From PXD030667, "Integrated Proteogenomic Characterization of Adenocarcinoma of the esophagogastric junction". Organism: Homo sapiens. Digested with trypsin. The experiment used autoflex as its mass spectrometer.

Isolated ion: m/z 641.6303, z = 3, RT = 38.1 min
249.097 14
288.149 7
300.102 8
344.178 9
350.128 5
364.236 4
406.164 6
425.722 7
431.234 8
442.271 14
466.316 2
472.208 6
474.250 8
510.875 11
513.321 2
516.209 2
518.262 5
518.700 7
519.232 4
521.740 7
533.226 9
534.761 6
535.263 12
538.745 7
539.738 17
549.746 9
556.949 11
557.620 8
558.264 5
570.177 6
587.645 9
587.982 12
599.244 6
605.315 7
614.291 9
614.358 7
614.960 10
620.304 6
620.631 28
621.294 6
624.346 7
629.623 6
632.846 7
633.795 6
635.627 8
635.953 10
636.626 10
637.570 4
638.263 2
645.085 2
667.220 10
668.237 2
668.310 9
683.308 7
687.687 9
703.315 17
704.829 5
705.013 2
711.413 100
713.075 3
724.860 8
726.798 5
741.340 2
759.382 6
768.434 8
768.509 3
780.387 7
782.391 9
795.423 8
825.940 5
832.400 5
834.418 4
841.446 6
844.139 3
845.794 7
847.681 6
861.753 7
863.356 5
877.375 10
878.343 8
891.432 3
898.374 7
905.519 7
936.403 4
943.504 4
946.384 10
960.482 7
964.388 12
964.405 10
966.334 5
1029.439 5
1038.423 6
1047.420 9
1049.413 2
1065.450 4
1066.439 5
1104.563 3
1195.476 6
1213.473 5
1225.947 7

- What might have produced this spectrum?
  RMS[+79.9663]DPPLSTM[+15.9949]PTAPGLR
Chance of being right: 95%
Also possible: nothing close

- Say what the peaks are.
  442.271 [y4], 513.321 [y5], 614.358 [y6], 711.413 [y7], 288.149 [b2], 570.177 [b4], 667.220 [b5], 877.375 [b7], 964.388 [b8], 1065.450 [b9], 533.226 [b9²⁺], 946.384 [b8-H2O], 1047.420 [b9-H2O], 1195.476 [b10-NH3], 936.403 [a8], 620.304 [precursor-CH4SO³⁺], 635.627 [precursor-H2O³⁺], 635.953 [precursor-NH3³⁺]

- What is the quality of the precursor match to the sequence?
  Theoretical m/z 641.6336; mass error -5.2 ppm.

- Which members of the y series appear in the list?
  y4, y5, y6 and y7.

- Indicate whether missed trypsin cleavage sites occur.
  No cut occurred after R1, so the count is 1.